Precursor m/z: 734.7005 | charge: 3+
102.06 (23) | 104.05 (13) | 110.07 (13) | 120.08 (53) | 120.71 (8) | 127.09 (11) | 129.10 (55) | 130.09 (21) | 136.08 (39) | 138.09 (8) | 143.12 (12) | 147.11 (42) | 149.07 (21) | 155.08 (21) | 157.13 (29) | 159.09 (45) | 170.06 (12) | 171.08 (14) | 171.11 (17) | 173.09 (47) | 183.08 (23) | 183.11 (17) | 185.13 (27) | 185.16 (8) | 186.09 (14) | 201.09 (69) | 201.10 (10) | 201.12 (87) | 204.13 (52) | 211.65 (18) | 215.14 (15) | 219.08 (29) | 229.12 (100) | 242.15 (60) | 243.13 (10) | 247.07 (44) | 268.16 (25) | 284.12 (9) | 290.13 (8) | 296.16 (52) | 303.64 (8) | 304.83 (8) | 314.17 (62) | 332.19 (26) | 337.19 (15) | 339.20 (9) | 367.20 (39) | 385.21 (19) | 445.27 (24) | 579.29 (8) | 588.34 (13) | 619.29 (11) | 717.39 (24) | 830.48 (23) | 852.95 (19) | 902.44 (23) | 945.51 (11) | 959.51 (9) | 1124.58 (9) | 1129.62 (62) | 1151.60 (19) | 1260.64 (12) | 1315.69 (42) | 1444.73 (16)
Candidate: IDLGPMMEWGLEIEEGRVK 0.99
Modifications: none
Molecular formula: C97H156N24O30S2
Calculated mass: 2201.0861 Da
Precursor error: -2.9 ppm
Bond coverage: 10 of 18
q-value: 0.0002
Species: Bacillus subtilis
Measured neutral mass: 2201.080 Da
Peak annotations:
mz,ion
147.11,y1
588.34,y5
717.39,y6
830.48,y7
959.51,y8
1129.62,y10
1315.69,y11
1444.73,y12
902.44,y15++
229.12,b2
129.10,y1-H2O
130.09,y1-NH3
201.12,a2
268.16,internal-LGP
102.06,immonium E
104.05,immonium M
159.09,immonium W

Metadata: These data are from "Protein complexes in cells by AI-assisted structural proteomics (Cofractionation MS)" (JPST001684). Sample organism: Bacillus subtilis subsp. subtilis str. 168. Sample conditions: strain: 168. Enzyme: trypsin. Tandem mass spectra were obtained on Q Exactive.